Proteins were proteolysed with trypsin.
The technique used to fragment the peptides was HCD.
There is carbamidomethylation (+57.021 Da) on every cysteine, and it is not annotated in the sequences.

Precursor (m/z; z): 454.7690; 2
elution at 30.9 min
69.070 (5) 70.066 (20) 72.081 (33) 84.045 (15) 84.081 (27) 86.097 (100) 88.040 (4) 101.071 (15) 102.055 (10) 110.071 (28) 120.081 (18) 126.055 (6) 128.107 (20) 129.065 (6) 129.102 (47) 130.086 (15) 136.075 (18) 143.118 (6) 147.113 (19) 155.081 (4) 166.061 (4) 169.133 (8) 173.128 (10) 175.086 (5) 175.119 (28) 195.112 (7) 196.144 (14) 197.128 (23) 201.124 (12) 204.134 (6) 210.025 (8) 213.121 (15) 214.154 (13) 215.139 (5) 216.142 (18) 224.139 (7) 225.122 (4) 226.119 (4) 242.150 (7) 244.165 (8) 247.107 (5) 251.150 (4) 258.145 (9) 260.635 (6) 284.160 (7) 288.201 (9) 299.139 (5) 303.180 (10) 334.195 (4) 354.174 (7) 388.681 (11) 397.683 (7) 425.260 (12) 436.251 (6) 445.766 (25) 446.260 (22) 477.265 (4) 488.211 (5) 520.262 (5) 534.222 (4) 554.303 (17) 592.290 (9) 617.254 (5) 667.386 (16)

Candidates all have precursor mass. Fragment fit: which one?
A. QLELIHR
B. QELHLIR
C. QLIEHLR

Candidate C: QLIEHLR. Series b and y, matched ions: 5 for A, 2 for B and 7 for C.

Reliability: secure
Peak identities: 84.05 is imm(E-18), 86.10 is imm(L/I), 101.07 is a1, 102.06 is imm(E), 110.07 is imm(H), 175.12 is y1, 214.15 is a2, 224.14 is b2-18, 225.12 is b2-17, 242.15 is b2, 288.20 is y2, 334.20 is y5^2+, 425.26 is y3, 445.77 is parent-18^2+, 446.26 is parent-17^2+, 554.30 is y4, 667.39 is y5